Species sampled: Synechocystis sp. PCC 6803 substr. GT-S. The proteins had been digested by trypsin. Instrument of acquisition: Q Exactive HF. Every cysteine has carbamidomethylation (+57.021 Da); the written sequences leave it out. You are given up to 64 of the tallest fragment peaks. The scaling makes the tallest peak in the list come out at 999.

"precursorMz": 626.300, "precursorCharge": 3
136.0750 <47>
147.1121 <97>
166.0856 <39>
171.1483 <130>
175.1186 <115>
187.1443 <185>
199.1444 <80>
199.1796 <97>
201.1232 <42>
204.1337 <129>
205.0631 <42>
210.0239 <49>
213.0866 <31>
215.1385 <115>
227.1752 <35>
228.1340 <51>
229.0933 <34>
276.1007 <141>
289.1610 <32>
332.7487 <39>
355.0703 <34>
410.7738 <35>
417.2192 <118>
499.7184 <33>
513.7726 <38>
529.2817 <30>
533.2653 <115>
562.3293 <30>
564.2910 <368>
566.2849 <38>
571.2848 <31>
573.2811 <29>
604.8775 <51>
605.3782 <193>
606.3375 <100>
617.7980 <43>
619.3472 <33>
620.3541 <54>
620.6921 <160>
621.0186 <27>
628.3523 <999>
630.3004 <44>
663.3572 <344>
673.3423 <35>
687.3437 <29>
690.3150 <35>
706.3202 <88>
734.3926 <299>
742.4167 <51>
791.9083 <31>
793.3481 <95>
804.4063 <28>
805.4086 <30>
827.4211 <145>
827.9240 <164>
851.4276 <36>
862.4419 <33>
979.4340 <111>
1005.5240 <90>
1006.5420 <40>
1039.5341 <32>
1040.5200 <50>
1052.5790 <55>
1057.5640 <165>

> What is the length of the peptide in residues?
16 amino acid residues.

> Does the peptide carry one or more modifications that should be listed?
No reportable modification.

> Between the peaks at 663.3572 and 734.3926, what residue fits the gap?
The gap is 71.0354, which matches alanine (A), residue mass 71.0371.

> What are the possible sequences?
TLNNQTDNNQAVFQNR 99%

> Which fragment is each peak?
175.1186 = y1 | 187.1443 = a2 | 215.1385 = b2 | 289.1610 = y2 | 417.2192 = y3 | 564.2910 = y4 | 571.2848 = b5 | 663.3572 = y5 | 734.3926 = y6

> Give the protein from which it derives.
Slr1841 protein (slr1841, P73409), residues 189 to 204.

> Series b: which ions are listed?
b2 and b5.